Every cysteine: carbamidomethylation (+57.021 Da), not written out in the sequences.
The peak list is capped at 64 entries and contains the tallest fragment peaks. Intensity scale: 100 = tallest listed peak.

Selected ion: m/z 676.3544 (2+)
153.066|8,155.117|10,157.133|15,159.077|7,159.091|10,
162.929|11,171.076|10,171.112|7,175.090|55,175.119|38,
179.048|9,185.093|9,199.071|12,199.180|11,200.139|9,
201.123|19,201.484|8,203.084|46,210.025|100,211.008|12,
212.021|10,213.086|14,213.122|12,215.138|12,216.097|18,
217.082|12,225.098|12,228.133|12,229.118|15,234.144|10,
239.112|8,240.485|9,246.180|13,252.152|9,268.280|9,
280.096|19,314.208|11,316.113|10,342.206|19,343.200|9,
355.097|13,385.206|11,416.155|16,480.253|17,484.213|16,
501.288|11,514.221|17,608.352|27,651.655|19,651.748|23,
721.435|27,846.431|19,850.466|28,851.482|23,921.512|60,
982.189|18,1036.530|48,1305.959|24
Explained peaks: 608.352 = y5, 721.435 = y6 +I, 850.466 = y7 +E, 921.512 = y8 +A, 1036.530 = y9 +D, 203.084 = b2 +MA, 484.213 = b5-H2O, 175.090 = a2, 316.113 = int(DAE), 385.206 = int(AEIA)
Rank 1: MALDAEIAAYRK
Probability correct: 0.99
Elemental formula: C59H98N16O18S; Theoretical neutral mass: 1350.6966 Da; Mass error: -1.7 ppm; Explained intensity: 31%; Bond coverage: 6 of 11

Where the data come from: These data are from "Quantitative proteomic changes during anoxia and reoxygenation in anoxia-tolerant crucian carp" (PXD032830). Experimental condition: organism: Carassius carassius. Peptides were generated by digestion with trypsin. Instrument for these spectra: Q Exactive.